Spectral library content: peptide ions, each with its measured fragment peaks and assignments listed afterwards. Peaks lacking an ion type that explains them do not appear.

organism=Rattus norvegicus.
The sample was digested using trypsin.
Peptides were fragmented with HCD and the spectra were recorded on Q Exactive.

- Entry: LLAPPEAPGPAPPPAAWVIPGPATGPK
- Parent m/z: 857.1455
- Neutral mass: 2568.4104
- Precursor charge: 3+
      Mass norm. int.        Ion
================================
   159.091       32.2 immonium W
   195.112        4.0 internal PP
   227.175        3.8       b(2)
   266.149        3.7 internal APP
   286.155        3.8 internal WV
   301.186        4.4       y(3)
   323.172        4.9 internal APGP
   324.152        4.3 internal PPE
   337.186        4.7 internal PPAA
   362.702        6.1    y(8) 2+
   363.202       14.2 internal PAPP
   395.191        7.5 internal APPE
   402.234        5.6       y(4)
   434.239       15.0 internal PPPAA
   570.324        7.8       y(6)
   627.345        9.1       y(7)
   692.397       20.0       b(7)
   706.388        5.6   y(8)-H2O
   724.397      100.0       y(8)
   729.907        7.9   y(15) 2+
   730.409        8.1 y(15) 2+ isotope
   778.434        8.6   y(16) 2+
   837.481       25.8       y(9)
   936.550        9.0      y(10)
  1014.560       29.8      b(11)
  1122.629        4.6      y(11)
  1361.756        4.4      y(14)
  1447.794       14.8      b(16)
Conf.: confident, 99%

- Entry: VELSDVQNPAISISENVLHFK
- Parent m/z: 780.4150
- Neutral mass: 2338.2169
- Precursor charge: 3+
      Mass norm. int.        Ion
================================
   169.097       12.6 internal PA
   201.123       73.5       a(2)
   212.103        9.4 internal NP
   228.134        8.1 internal VQ
   229.118      100.0       b(2)
   243.109       14.9 internal QN
   285.134        7.4 internal HF
   294.179       10.4       y(2)
   298.140        7.1 internal LSD-H2O
   302.134       10.3 internal SDV
   316.150       18.2 internal LSD
   342.203        7.8       b(3)
   431.240       29.6       y(3)
   526.251        9.2   b(5)-H2O
   544.254       10.6       b(5)
   544.333       19.1       y(4)
   727.904       17.0   y(13) 2+
   757.439       14.8       y(6)
   840.438       10.1 y(15)-NH3 2+
   885.434       19.6       b(8)
   886.466       14.4       y(7)
   973.508       52.8       y(8)
  1086.595       20.8       y(9)
  1173.625       86.4      y(10)
  1286.714       29.1      y(11)
  1357.770        9.2      y(12)
  1454.799       63.3      y(13)
  1568.838       13.0      y(14)
Conf.: confident, 99%

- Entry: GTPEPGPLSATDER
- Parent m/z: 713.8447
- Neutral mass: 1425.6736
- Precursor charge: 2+
      Mass norm. int.        Ion
================================
   155.081        6.7 internal PG
   175.118       10.4       y(1)
   199.108       18.4 internal TP
   227.102       39.5 internal PE
   238.118        6.6   b(3)-H2O
   304.160       31.2       y(2)
   365.217        2.7 internal PGPL
   367.160        2.7   b(4)-H2O
   385.172        2.3       b(4)
   444.724       16.0    y(8) 2+
   452.251        2.2 internal PGPLS
   520.236        2.2       y(4)
   521.760       66.3   y(10) 2+
   586.275        1.8   y(11) 2+
   591.271       11.6       y(5)
   634.802        5.4   y(12) 2+
   678.301       23.4       y(6)
   704.835        2.1 prec-H2O 2+
   791.389        6.5       y(7)
   888.442       17.3       y(8)
   945.462       18.2       y(9)
  1024.492        2.8  y(10)-H2O
  1042.512      100.0      y(10)
  1153.557        2.5  y(11)-H2O
  1171.554        6.0      y(11)
  1268.610        6.3      y(12)
Conf.: confident, 99%

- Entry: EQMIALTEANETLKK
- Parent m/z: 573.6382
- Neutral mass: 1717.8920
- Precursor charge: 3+
      Mass norm. int.        Ion
================================
   147.112       39.5       y(1)
   240.097       73.2   b(2)-H2O
   258.107       25.6       b(2)
   316.167       22.9 internal MIA
   371.137       55.0   b(3)-H2O
   517.278       37.6    y(9) 2+
   609.340       41.1   y(11) 2+
   732.423       31.2       y(6)
   803.461       55.0       y(7)
   932.510       48.0       y(8)
  1033.548      100.0       y(9)
  1217.668       28.6      y(11)
Conf.: confident, 98%